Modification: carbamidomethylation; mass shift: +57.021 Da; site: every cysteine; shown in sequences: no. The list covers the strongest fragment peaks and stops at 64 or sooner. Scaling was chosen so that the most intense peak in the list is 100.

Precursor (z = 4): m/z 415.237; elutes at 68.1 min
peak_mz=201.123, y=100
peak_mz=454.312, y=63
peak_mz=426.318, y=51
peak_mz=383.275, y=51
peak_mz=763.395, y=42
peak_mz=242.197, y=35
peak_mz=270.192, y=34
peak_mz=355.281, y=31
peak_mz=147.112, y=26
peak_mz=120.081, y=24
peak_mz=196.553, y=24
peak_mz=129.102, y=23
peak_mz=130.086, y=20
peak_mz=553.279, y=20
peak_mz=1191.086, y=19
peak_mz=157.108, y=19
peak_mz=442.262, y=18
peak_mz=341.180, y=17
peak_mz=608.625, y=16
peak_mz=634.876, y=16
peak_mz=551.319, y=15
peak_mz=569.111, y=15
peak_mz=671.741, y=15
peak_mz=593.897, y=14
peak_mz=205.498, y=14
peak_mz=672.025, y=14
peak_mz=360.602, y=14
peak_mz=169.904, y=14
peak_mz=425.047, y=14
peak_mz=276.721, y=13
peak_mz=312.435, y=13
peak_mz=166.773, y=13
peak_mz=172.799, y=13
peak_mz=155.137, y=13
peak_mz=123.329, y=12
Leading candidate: RIIAVDINPDKFEK (99%)
Molecular formula: C75H124N20O22; Explained intensity: 53%; Bonds covered: 7 of 13; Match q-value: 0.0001; Measured neutral mass: 1656.919 Da; Stretches of unproven order: R1-I2, D6-N8, P9-D10, K11-E13
Fragment ions: 120.081 [imm F] | 129.102 [y1-H2O+] | 130.086 [y1-NH3+] | 147.112 [y1+] | 242.197 [a2+] | 270.192 [b2+] | 341.180 [int. PDK] | 355.281 [a3+] | 383.275 [b3+] | 426.318 [a4+] | 454.312 [b4+] | 551.319 [y4+] | 553.279 [y9++] | 763.395 [y6+]

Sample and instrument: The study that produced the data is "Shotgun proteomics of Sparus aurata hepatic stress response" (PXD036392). Source species: Sparus aurata. Sample conditions: material: liver; trial: overcrowding; time: 54 days. The proteins had been digested by trypsin. MS instrument: Q Exactive.